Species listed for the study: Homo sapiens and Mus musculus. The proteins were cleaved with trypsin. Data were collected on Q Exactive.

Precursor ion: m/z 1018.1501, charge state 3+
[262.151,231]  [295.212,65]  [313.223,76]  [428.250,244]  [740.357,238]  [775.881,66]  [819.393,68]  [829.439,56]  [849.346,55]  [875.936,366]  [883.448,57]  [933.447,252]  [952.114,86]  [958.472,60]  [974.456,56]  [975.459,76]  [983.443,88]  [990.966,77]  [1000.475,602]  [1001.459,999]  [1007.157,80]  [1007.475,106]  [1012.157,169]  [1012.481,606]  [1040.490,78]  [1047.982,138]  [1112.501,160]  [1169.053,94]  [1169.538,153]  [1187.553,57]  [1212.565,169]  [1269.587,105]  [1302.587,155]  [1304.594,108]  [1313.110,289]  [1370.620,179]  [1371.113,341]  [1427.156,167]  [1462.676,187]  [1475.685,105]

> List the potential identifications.
KALDSNSLENDDLSAPGREPGHFNPESR
Confidence in the match: 0.99

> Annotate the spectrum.
| m/z | ion |
|---|---|
| 262.151 | y2 |
| 295.212 | b3-H2O |
| 313.223 | b3 |
| 428.250 | b4 |
| 740.357 | y13^2+ |
| 775.881 | y14^2+ |
| 819.393 | y15^2+ |
| 829.439 | b8 |
| 875.936 | y16^2+ |
| 933.447 | y17^2+ |
| 958.472 | b9 |
| 990.966 | y18^2+ |
| 1012.157 | parent-H2O^3+ |
| 1012.481 | parent-NH3^3+ |
| 1040.490 | y9 |
| 1047.982 | y19^2+ |
| 1112.501 | y20^2+ |
| 1169.053 | y21^2+ |
| 1169.538 | y10 |
| 1187.553 | b11 |
| 1212.565 | y22^2+ |
| 1269.587 | y23^2+ |
| 1302.587 | b12 |
| 1304.594 | y24-NH3^2+ |
| 1313.110 | y24^2+ |
| 1370.620 | y25^2+ |
| 1371.113 | y25^2+ M+1 |
| 1427.156 | y26^2+ |
| 1462.676 | y27^2+ |

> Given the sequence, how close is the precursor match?
Computed m/z 1018.1500, giving +0.1 ppm error.

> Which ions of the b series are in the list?
b3, b4, b8, b9, b11 and b12.

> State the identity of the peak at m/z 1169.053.
Peak at m/z 1169.053, assigned y21^2+: the last 21 residues (LENDDLSAPGREPGHFNPESR), charge 2+.